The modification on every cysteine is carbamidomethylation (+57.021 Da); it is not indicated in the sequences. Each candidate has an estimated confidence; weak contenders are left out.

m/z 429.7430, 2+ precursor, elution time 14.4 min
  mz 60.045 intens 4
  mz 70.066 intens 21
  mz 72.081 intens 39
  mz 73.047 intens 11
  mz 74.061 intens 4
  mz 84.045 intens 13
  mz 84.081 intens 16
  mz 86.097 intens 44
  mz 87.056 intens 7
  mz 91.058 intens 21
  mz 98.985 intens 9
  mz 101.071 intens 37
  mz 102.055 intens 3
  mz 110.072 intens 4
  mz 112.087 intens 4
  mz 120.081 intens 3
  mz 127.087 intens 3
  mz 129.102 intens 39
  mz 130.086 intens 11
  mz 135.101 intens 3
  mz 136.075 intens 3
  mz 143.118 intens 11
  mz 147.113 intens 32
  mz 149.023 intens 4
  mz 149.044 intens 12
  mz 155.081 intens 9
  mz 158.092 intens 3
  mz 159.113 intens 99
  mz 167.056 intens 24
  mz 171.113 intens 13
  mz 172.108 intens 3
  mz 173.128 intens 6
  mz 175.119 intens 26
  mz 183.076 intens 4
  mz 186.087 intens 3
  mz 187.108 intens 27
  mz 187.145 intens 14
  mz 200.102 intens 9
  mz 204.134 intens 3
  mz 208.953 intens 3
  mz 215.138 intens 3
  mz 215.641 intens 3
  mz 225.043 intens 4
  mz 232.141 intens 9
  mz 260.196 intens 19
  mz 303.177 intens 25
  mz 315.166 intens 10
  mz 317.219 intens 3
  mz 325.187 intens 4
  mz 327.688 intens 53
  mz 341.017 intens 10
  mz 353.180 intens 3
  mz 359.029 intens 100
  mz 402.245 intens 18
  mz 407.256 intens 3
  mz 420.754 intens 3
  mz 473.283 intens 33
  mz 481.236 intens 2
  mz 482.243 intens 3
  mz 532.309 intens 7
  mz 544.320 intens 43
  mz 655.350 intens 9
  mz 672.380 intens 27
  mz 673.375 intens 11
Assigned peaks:
175.119,y1
232.141,y2
303.177,y3
402.245,y4
473.283,y5
544.320,y6
672.380,y7
187.108,b2
315.166,b3
158.092,y1-NH3
655.350,y7-NH3
60.045,a1
159.113,a2
72.081,imm V
84.045,imm Q-NH3
101.071,imm Q
112.087,imm R-NH3
Candidate peptides:
  SVQAAVAGR [0.99]
Formula: C35H63N13O12
Calculated monoisotopic mass: 857.4719 Da
Error: -0.5 ppm
Matched intensity: 42%
Backbone bonds with an ion: 7 of 8
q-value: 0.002
Protein's organism: Frankia alni
Precursor neutral mass: 857.471 Da
Order not fixed by the main ion series: S1-V2

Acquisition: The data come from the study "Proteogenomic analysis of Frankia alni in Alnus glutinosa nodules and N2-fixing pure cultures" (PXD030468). The sample originates from Frankia alni. Recorded for this sample: strain: ACN14a. The enzyme used for digestion was trypsin. Spectrometer: Q Exactive HF.